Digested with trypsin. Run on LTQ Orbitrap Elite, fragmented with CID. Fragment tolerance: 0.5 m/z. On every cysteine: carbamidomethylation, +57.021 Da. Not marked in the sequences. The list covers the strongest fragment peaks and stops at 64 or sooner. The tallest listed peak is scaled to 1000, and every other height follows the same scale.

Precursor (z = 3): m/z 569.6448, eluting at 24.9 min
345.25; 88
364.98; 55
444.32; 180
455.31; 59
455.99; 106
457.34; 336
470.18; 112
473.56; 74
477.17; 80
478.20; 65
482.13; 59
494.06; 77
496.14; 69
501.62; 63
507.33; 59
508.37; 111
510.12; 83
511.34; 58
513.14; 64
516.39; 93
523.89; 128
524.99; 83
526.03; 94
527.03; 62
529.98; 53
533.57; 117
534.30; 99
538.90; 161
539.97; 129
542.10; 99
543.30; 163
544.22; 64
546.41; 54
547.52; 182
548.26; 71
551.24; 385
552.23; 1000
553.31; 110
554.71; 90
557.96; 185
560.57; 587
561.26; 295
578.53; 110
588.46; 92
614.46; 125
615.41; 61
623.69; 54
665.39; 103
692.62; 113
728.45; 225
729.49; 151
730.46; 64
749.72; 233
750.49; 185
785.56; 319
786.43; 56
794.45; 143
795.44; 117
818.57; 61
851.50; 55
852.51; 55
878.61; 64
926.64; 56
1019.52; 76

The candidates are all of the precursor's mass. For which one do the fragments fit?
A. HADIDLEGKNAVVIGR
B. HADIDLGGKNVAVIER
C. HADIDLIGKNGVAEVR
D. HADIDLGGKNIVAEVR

Option: A; peptide: HADIDLEGKNAVVIGR.

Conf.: secure, 99%
What each peak is:
ion	m/z
y3	345.25
y4	444.32
y9²⁺	457.34
b5-H2O	534.30
y5	543.30
y5 iso1	544.22
b10²⁺	547.52
b5	552.23
b5 iso1	553.31
y11²⁺	578.53
y6	614.46
y6 iso1	615.41
b6	665.39
y13²⁺	692.62
y7	728.45
y15²⁺	785.56
b7	794.45
b8	851.50